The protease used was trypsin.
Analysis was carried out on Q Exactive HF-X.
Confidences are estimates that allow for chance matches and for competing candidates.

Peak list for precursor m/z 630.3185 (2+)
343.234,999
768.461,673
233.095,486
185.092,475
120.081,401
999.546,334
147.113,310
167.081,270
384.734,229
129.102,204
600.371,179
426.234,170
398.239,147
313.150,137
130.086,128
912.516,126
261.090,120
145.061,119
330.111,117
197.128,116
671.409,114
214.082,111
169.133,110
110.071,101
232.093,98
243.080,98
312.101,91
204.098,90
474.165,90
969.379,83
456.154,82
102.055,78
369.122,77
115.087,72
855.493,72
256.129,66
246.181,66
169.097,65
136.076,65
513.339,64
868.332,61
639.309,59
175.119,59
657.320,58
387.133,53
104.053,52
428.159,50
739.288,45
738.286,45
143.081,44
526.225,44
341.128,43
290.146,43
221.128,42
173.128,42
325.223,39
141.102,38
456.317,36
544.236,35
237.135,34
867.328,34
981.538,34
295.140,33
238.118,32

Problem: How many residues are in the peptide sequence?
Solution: 13 residues in total.

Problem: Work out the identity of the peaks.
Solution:
m/z 147.113: y1 +K
m/z 246.181: y2 +V
m/z 343.234: y3 +P
m/z 456.317: y4 +I
m/z 513.339: y5 +G
m/z 600.371: y6 +S
m/z 671.409: y7 +A
m/z 768.461: y8 +P
m/z 384.734: y8²⁺
m/z 855.493: y9 +S
m/z 912.516: y10 +G
m/z 999.546: y11 +S
m/z 261.090: b2 +EM
m/z 129.102: y1-H2O
m/z 130.086: y1-NH3
m/z 325.223: y3-H2O
m/z 981.538: y11-H2O
m/z 243.080: b2-H2O
m/z 330.111: b3-H2O
m/z 387.133: b4-H2O
m/z 474.165: b5-H2O
m/z 102.055: a1
m/z 233.095: a2
m/z 141.102: internal-PA-CO
m/z 145.061: internal-SG
m/z 167.081: internal-SP-H2O
m/z 169.097: internal-PA
m/z 169.133: internal-PV-CO
m/z 185.092: internal-SP
m/z 197.128: internal-PV
m/z 214.082: internal-SGS-H2O
m/z 232.093: internal-SGS
m/z 238.118: internal-SPA-H2O
m/z 256.129: internal-SPA
m/z 313.150: internal-GSPA
m/z 426.234: internal-PASGI
m/z 104.053: Imm-M

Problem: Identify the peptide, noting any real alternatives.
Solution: EMSGSPASGIPVK (99%)

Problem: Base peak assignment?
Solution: That's y3 at m/z 343.234, in other words the last 3 residues (PVK), charge 1+.

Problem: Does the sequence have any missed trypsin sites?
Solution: No, none.

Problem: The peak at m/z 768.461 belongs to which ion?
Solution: The ion y8 accounts for m/z 768.461: the last 8 residues (PASGIPVK), charge 1+.